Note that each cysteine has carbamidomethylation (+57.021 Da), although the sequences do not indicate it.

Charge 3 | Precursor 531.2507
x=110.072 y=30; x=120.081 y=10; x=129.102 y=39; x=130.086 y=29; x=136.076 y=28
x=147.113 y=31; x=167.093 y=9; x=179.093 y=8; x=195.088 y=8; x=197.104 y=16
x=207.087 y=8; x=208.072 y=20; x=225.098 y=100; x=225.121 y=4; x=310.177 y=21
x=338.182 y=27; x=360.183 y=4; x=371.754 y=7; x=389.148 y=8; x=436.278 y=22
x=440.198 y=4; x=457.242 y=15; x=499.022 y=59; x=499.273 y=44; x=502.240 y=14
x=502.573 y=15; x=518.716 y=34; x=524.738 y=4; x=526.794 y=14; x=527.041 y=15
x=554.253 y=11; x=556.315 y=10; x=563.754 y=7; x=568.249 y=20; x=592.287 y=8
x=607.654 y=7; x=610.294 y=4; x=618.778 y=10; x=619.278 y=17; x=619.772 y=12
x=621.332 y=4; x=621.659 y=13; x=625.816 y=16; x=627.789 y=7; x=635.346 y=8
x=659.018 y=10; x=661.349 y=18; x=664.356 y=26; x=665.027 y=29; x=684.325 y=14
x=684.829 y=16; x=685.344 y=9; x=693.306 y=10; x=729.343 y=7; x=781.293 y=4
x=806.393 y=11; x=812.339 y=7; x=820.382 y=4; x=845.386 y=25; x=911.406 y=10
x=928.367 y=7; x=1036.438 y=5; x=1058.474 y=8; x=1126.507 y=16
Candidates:
#1 SHIQGSHCEVFYK, 0.99
Modified residues: only the fixed ones | Calculated mass: 1590.7249 Da | Cleavages seen: 10 of 12 | Source protein: Zinc finger protein 532 (ZNF532, Q9HCE3) | Residues: 859-871 | Order not shown by the fragments: G5-S6, C8-E9
Peak annotations:
x=110.072 y=30 "imm H"; x=120.081 y=10 "imm F"; x=129.102 y=39 "y1-H2O"; x=130.086 y=29 "y1-NH3"; x=136.076 y=28 "imm Y"
x=147.113 y=31 "y1"; x=167.093 y=9 "?"; x=179.093 y=8 "?"; x=195.088 y=8 "?"; x=197.104 y=16 "a2"
x=207.087 y=8 "b2-H2O"; x=208.072 y=20 "?"; x=225.098 y=100 "b2"; x=225.121 y=4 "?"; x=310.177 y=21 "y2"
x=338.182 y=27 "b3"; x=360.183 y=4 "?"; x=371.754 y=7 "?"; x=389.148 y=8 "int(CEV)"; x=436.278 y=22 "?"
x=440.198 y=4 "?"; x=457.242 y=15 "y3"; x=499.022 y=59 "?"; x=499.273 y=44 "?"; x=502.240 y=14 "y12+++"
x=502.573 y=15 "y12+++ 13C"; x=518.716 y=34 "b9++"; x=524.738 y=4 "?"; x=526.794 y=14 "?"; x=527.041 y=15 "?"
x=554.253 y=11 "?"; x=556.315 y=10 "y4"; x=563.754 y=7 "y9++"; x=568.249 y=20 "b10++"; x=592.287 y=8 "b6-H2O"
x=607.654 y=7 "?"; x=610.294 y=4 "b6"; x=618.778 y=10 "y10-H2O++"; x=619.278 y=17 "y10-NH3++"; x=619.772 y=12 "?"
x=621.332 y=4 "?"; x=621.659 y=13 "?"; x=625.816 y=16 "?"; x=627.789 y=7 "y10++"; x=635.346 y=8 "?"
x=659.018 y=10 "?"; x=661.349 y=18 "?"; x=664.356 y=26 "?"; x=665.027 y=29 "?"; x=684.325 y=14 "y11++"
x=684.829 y=16 "y11++ 13C"; x=685.344 y=9 "?"; x=693.306 y=10 "?"; x=729.343 y=7 "b7-H2O"; x=781.293 y=4 "?"
x=806.393 y=11 "?"; x=812.339 y=7 "?"; x=820.382 y=4 "?"; x=845.386 y=25 "y6"; x=911.406 y=10 "?"
x=928.367 y=7 "?"; x=1036.438 y=5 "b9"; x=1058.474 y=8 "?"; x=1126.507 y=16 "y9"

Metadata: Sample origin: Homo sapiens. Sample conditions: strain: U2OS; treatment: hydroxyurea; time: 24 h; extract: His10-SUMO-2 conjugate purification (denaturing). Digestion protease: trypsin. Precursors were fragmented using HCD.